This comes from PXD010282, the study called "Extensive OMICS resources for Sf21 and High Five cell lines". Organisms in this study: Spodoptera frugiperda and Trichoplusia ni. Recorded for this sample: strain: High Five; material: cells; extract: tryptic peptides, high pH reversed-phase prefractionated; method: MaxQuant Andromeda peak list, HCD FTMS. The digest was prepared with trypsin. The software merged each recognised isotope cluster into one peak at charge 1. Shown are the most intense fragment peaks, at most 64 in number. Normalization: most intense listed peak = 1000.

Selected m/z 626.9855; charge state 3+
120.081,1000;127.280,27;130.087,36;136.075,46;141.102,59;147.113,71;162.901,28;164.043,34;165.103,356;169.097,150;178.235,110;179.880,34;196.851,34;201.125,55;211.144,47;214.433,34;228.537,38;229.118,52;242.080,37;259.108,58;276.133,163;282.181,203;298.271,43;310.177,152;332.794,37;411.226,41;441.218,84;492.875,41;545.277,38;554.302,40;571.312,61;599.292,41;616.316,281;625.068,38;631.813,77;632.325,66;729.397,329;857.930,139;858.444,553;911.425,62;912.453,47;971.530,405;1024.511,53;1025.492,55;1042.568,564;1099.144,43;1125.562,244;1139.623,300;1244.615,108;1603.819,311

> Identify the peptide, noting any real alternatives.
FQDILHTLNQDIMYK - high, 99%

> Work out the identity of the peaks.
147.113 y1, 310.177 y2, 441.218 y3, 554.302 y4, 911.425 y7, 1024.511 y8, 1125.562 y9, 631.813 y10^2, 1603.819 y13, 276.133 b2, 130.087 y1-NH3, 1244.615 y10-H2O, 259.108 b2-NH3, 857.930 b14-H2O^2, 120.081 imm. F, 136.075 imm. Y

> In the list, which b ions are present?
b2.

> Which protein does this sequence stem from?
SFRICE_030782 (LOC118275449, A0A2H1X1V2, Spodoptera frugiperda), residues 373 to 387 (not unique: other genes encoding it, 1).